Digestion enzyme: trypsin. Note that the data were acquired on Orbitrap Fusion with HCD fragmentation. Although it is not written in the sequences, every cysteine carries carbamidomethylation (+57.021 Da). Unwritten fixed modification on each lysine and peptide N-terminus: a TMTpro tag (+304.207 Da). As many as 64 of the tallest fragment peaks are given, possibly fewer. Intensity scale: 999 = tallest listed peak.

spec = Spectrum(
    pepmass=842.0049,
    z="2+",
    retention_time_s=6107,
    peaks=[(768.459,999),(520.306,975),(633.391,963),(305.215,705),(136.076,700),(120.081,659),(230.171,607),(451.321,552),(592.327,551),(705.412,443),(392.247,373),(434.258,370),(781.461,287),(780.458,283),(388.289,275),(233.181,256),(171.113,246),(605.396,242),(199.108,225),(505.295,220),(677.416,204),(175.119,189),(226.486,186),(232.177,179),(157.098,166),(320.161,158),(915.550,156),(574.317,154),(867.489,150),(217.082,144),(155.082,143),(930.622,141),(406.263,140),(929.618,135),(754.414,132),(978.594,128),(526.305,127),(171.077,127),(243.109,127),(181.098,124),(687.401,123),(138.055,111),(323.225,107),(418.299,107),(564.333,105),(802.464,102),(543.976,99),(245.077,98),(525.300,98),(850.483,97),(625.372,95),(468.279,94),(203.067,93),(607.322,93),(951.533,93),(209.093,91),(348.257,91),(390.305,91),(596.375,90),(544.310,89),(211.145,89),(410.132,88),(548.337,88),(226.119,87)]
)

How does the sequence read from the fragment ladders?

The precursor, m/z 842.0049 with charge state 2+, has neutral mass 1681.995 Da.

Series: y; read from: C-terminus; start: water plus a proton (19.018):
y1 451.321: +432.303 = K(+304.21)
y ion 768.459: +317.138 = possibly M + W (order not shown)
y ion 978.594: +210.135 = possibly L/I + P (order not shown)
Taking the last y ion from MH+ leaves 704.41 = a gap of unknown composition

The b series goes from the N-terminus, and its starting value is a proton (1.007):
b1 434.258: +433.251 = E with the terminal +304.21
b2 505.295: +71.037 = A
b3 592.327: +87.032 = S
b4 705.412: +113.085 = L/I
b5 802.464: +97.052 = P
b6 915.550: +113.086 = L/I

Result: EASLPL(317.138 Da)K, incomplete where a mass is shown. L = Leu or Ile.

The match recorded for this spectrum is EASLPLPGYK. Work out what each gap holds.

317.138 Da is PGY, whose residues add up to 317.138.
Peptide mass: 1681.990 Da (calculated).

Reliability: confident, 99%
Peak identities: 136.076 imm(Y); 305.215 cleaved tag; 406.263 a(1); 434.258 b(1); 451.321 y(1); 505.295 b(2); 564.333 a(3); 574.317 b(3)-H2O; 592.327 b(3); 596.375 y(2)-H2O; 677.416 a(4); 687.401 b(4)-H2O; 705.412 b(4); 768.459 y(4); 802.464 b(5); 915.550 b(6); 978.594 y(6)